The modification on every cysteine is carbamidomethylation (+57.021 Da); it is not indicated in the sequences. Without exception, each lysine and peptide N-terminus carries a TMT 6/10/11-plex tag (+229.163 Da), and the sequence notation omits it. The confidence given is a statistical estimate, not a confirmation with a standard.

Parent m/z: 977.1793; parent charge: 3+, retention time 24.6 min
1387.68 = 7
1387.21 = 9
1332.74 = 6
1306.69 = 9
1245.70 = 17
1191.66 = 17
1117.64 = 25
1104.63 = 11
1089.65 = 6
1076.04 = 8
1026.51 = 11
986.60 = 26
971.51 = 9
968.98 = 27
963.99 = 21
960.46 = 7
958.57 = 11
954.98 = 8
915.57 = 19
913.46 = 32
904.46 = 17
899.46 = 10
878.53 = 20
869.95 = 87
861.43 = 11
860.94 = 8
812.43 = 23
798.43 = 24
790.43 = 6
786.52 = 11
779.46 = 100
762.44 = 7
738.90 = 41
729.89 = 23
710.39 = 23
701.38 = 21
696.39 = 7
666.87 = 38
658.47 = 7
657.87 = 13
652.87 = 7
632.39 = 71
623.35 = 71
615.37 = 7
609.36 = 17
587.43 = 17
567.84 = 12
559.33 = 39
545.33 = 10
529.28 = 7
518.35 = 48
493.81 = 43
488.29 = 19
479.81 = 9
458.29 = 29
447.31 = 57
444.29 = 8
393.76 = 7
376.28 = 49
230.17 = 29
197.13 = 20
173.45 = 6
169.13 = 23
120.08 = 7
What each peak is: 376.28 (y1 +K) | 447.31 (y2 +A) | 518.35 (y3 +A) | 632.39 (y4 +N) | 779.46 (y5 +F) | 878.53 (y6 +V) | 488.29 (y7 2+ +P) | 1104.63 (y8 +E) | 1191.66 (y9 +S) | 1306.69 (y10 +D) | 587.43 (b1 +K) | 658.47 (b2 +A) | 786.52 (b3 +Q) | 393.76 (b3 2+) | 915.57 (b4 +E) | 458.29 (b4 2+) | 986.60 (b5 +A) | 493.81 (b5 2+) | 1117.64 (b6 +M) | 559.33 (b6 2+) | 1245.70 (b7 +Q) | 623.35 (b7 2+) | 1332.74 (b8 +S) | 666.87 (b8 2+) | 710.39 (b9 2+ +S) | 738.90 (b10 2+ +G) | 812.43 (b11 2+ +F) | 869.95 (b12 2+ +D) | 913.46 (b13 2+ +S) | 1026.51 (b15 2+ +EP) | 1076.04 (b16 2+ +V) | 615.37 (y4-NH3) | 762.44 (y5-NH3) | 657.87 (b8-H2O 2+) | 701.38 (b9-H2O 2+) | 729.89 (b10-H2O 2+) | 860.94 (b12-H2O 2+) | 861.43 (b12-NH3 2+) | 904.46 (b13-H2O 2+) | 968.98 (b14-H2O 2+) | 1089.65 (a6) | 971.51 (precursor-NH3 3+) | 169.13 (PV-CO internal) | 197.13 (PV internal) | 529.28 (PVFNA internal) | 120.08 (Imm-F) | 230.17 (intact tag)
Rank 1: KAQEAMQSSGFDSEPVFNAAK
Certainty: 0.99
Modified residues: only the fixed ones
Elemental formula: C120[13C]12H208N29[15N]3O40S
Calculated mass: 2928.5260 Da
Precursor mass error: -3.4 ppm
Bonds covered: 20 of 20
Observed mass: 2928.516 Da

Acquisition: The biological material was derived from Arabidopsis thaliana. Sample conditions: material: seedling. Proteolysis: trypsin. Fragment spectra were generated by HCD and measured on Q Exactive.